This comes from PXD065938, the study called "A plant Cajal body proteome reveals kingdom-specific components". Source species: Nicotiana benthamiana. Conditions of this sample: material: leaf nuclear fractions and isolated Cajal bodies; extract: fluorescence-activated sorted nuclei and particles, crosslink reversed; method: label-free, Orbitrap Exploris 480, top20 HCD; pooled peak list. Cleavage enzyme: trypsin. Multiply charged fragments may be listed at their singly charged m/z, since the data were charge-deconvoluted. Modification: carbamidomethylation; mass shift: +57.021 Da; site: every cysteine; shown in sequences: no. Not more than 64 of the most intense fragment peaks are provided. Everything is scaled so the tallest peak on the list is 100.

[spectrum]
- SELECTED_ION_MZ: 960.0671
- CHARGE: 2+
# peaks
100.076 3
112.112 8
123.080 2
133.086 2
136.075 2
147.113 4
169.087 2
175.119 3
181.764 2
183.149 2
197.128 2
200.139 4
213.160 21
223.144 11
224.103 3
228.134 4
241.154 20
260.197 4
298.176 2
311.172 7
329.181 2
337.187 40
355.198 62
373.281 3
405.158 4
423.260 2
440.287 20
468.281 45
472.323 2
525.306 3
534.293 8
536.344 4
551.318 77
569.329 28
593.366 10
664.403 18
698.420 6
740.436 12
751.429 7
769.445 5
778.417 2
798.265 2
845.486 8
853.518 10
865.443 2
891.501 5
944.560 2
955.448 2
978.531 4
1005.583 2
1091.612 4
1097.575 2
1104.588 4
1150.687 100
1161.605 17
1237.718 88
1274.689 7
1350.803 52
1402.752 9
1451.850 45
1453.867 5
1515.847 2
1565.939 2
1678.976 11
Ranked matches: {"[Delta:H(2)C(2)]-ITNLTLSPSIIFGYLLK": "90%"}
Modifications: an acetaldehyde adduct on the N-terminus
Bonds covered: 13 of 16
Precursor neutral mass: 1918.120 Da
Matched peaks:
112.11 a1
136.08 imm Y
147.11 y1
200.14 int(NL-CO)
213.16 a2
223.14 b2-H2O
228.13 int(NL)
241.15 b2
260.20 y2
298.18 int(LSP)
311.17 int(TNL-H2O)
329.18 int(TNL)
337.19 b3-H2O
355.20 b3
373.28 y3
440.29 a4
468.28 b4
536.34 y4
551.32 b5-H2O
569.33 b5
593.37 y5
664.40 b6-H2O
740.44 y6
751.43 b7-H2O
769.45 b7
853.52 y7
1150.69 y10
1237.72 y11
1350.80 y12
1451.85 y13
1678.98 y15